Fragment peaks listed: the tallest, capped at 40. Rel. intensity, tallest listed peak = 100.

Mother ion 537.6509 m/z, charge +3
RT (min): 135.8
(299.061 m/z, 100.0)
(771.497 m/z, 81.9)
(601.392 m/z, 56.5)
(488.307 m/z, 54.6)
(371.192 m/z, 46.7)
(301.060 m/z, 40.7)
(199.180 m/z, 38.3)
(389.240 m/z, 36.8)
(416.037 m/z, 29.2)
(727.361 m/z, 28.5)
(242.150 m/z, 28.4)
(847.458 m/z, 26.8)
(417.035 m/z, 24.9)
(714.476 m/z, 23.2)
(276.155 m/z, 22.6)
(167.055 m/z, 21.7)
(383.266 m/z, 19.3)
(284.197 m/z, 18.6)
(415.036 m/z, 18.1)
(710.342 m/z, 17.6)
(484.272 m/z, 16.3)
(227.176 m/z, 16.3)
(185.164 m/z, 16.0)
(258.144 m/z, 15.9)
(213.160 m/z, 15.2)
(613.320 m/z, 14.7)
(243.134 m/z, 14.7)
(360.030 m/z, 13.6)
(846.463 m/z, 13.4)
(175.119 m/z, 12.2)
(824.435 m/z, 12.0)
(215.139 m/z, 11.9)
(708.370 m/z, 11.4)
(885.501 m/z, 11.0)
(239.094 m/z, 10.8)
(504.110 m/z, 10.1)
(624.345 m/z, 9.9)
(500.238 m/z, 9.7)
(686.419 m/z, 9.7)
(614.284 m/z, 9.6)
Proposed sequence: IQEIENLGLIVLEK
Conf.: confident, 99%
Alternative assignments: none
Elemental formula: C73H127N17O23; Calculated mass: 1609.9291 Da; Matched intensity: 61%; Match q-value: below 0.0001; Protein match: RCK C-terminal domain-containing protein (aq_414, O66730); Protein positions: 263-276; Protein's organism: Aquifex aeolicus; Neutral mass: 1609.931 Da; Stretches of unproven order: I1-Q2, E13-K14
Assigned peaks: 185.16: IV-28 internal; 199.18: LI-28 internal; 213.16: IV internal; 215.14: EI-28 internal; 227.18: LI internal; 242.15: b2; 243.13: EI internal; 258.14: y2-18; 276.16: y2; 284.20: LGL internal; 371.19: b3; 383.27: GLIV internal; 389.24: y3; 484.27: b4; 488.31: y4; 500.24: QEIE internal; 601.39: y5; 613.32: b5; 710.34: b6-17; 714.48: y6; 727.36: b6; 771.50: y7

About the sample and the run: This one is from Aquifex aeolicus. Conditions of this sample: strain: VF5; material: cells; medium: SME mineral medium with thiosulfate under H2/CO2; time: late exponential phase; extract: total protein extract (5% SDS), S-Trap digestion. Proteins were subjected to digestion with trypsin. Recorded with HCD fragmentation (instrument: Q Exactive).